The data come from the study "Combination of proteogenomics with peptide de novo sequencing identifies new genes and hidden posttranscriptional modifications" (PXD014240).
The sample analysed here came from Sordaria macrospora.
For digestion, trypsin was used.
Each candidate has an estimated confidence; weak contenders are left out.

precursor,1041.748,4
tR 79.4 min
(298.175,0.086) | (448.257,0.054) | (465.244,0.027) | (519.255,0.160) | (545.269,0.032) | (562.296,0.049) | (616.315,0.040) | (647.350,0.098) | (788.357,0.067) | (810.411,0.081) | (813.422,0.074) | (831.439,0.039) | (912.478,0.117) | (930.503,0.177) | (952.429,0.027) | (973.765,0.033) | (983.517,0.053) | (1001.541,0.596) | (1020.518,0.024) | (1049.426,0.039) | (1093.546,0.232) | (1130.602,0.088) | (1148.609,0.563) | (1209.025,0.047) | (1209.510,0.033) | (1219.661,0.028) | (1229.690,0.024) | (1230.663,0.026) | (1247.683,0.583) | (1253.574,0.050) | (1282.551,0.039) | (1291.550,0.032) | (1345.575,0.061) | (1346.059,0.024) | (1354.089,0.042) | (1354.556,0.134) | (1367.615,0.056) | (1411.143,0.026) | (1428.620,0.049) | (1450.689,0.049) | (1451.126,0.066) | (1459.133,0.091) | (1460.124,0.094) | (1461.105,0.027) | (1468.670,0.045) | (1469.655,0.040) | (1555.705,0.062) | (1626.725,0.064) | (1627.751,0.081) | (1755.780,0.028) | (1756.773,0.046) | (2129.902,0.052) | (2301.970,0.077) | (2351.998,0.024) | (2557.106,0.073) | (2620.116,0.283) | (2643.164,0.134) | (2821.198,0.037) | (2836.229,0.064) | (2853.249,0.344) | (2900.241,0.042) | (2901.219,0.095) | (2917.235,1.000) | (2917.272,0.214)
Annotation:
| m/z | ion |
|---|---|
| 519.255 | y4 |
| 647.350 | y5 |
| 810.411 | y6 |
| 1093.546 | y8 |
| 1253.574 | y9 |
| 1367.615 | y10 |
| 1468.670 | y11 |
| 1555.705 | y12 |
| 1626.725 | y13 |
| 1755.780 | y14 |
| 2129.902 | y17 |
| 2301.970 | y19 |
| 2620.116 | y22 |
| 1354.089 | y23++ |
| 2917.272 | y25 |
| 1459.133 | y25++ |
| 448.257 | b4 |
| 562.296 | b5 |
| 831.439 | b8 |
| 930.503 | b9 |
| 1001.541 | b10 |
| 1148.609 | b11 |
| 1247.683 | b12 |
| 2643.164 | y23-CH4SO |
| 1345.575 | y23-NH3++ |
| 2900.241 | y25-NH3 |
| 545.269 | b5-NH3 |
| 813.422 | b8-H2O |
| 912.478 | b9-H2O |
| 983.517 | b10-H2O |
| 1130.602 | b11-H2O |
| 1230.663 | b12-NH3 |
| 298.175 | PIS internal |
| 1756.773 | y14 iso1 |
Suggested sequence: KVGYNPATVAFVPISGFNGDNM(ox)LEASTNC(cam)PWYKGWEK (prob. 99%)
Monoisotopic mass: 4162.9557 Da | Explained intensity: 62% | Bonds covered: 21 of 36 | Source protein: Elongation factor 1-alpha (TEF, Q09069) | Position in protein: 179-215 | Species: Sordaria macrospora | Precursor neutral mass: 4162.963 Da